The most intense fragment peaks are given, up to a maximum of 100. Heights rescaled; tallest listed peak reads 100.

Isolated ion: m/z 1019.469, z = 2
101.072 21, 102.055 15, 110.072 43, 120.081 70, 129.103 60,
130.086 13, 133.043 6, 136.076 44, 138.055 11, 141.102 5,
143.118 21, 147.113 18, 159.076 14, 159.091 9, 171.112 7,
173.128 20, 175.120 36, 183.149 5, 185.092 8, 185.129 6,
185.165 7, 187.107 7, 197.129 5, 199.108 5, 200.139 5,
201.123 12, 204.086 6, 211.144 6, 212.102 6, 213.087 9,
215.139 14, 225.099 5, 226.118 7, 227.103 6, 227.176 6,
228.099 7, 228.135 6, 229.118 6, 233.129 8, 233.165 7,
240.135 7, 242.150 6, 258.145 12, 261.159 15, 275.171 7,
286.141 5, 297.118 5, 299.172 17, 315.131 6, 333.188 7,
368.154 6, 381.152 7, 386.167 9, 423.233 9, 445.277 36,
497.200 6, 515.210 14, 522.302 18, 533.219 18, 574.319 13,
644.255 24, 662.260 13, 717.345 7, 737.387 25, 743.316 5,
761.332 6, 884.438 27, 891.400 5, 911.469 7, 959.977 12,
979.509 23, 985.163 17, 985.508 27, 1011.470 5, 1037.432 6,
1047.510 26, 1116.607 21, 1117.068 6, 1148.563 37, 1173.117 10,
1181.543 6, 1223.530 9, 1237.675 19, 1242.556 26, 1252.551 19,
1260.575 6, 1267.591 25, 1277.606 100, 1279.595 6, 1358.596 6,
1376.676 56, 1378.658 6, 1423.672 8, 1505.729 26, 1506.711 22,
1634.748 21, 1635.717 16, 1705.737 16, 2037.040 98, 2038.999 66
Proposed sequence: TGSSAEEVETYFYEGLQK [0.99]
Formula: C90H132N20O34
Theoretical neutral mass: 2036.9215 Da
Share of listed intensity explained: 45%
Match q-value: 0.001
Peak labels:
147.113: y1 +K
275.171: y2 +Q
445.277: y4 +GL
574.319: y5 +E
737.387: y6 +Y
1047.510: y8 +YF
1148.563: y9 +T
1277.606: y10 +E
1376.676: y11 +V
1505.729: y12 +E
1634.748: y13 +E
159.076: b2 +TG
533.219: b6
662.260: b7 +E
761.332: b8 +V
129.103: y1-18
130.086: y1-17
258.145: y2-17
1260.575: y10-17
228.099: b3-18
315.131: b4-18
386.167: b5-18
515.210: b6-18
644.255: b7-18
743.316: b8-18
299.172: int GLQ
497.200: int FYEG
101.072: imm(Q)
102.055: imm(E)
120.081: imm(F)
136.076: imm(Y)

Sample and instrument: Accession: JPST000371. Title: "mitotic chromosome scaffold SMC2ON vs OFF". Derived from Gallus gallus. Conditions of this sample: material: mitotic chromosome scaffold; silac mix: SMC2 on versus SMC2 off. Enzyme: trypsin. Measurements were performed with LTQ Orbitrap Velos as the instrument.